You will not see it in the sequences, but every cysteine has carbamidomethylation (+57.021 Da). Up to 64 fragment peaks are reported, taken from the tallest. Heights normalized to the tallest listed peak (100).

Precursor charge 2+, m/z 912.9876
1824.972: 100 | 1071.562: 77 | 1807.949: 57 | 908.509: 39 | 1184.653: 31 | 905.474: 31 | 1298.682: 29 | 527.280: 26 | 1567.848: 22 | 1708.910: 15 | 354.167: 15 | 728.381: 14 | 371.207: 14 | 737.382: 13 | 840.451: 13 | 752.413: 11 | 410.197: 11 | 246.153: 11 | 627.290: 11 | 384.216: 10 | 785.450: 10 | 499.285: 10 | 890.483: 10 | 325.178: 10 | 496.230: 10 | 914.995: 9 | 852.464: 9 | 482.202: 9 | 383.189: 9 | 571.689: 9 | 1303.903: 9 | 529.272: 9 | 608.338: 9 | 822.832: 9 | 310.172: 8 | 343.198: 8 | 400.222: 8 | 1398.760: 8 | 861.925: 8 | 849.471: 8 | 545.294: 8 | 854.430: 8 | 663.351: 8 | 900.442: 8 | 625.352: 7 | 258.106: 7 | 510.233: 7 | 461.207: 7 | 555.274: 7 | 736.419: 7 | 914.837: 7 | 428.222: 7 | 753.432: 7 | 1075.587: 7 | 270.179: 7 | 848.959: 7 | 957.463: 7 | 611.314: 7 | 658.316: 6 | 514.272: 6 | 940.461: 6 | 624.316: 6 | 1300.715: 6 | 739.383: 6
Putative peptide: QELGVNLYGVQQHLAR (99%)
Modifications: none
Calculated mass: 1823.9642 Da
Precursor mass error: -2.0 ppm
Matched intensity: 51%
Bonds covered: 9 of 15
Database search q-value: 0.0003
Protein match: Coiled-coil domain-containing protein 40 (Ccdc40, Q8BI79)
Species: Mus musculus
Neutral mass: 1823.961 Da
Assigned peaks: y2 at 246.153 | y6 at 752.413 | y8 at 908.509 | y9 at 1071.562 | y10 at 1184.653 | y11 at 1298.682 | y14 at 1567.848 | y15++ at 848.959 | b2 at 258.106 | b4 at 428.222 | b5 at 527.280 | y15-NH3++ at 840.451 | b3-NH3 at 354.167 | b4-H2O at 410.197 | b7-NH3 at 737.382 | b8-NH3 at 900.442 | b9-NH3 at 957.463 | a3 at 343.198 | a5 at 499.285 | precursor at 1824.972 | internal LGV at 270.179

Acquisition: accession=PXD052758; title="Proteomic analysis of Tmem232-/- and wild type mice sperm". Organism of origin: Mus musculus. Sperm lysed in 8 M urea with protease inhibitors, sonicated, BCA-quantified, trypsin-digested, TMT-labelled; UPLC coupled to timsTOF Pro; MaxQuant search against UniProt mouse. Digested with trypsin. Instrument = timsTOF Pro. Fragment m/z values are singly charged equivalents where a charge could be assigned, and as recorded otherwise.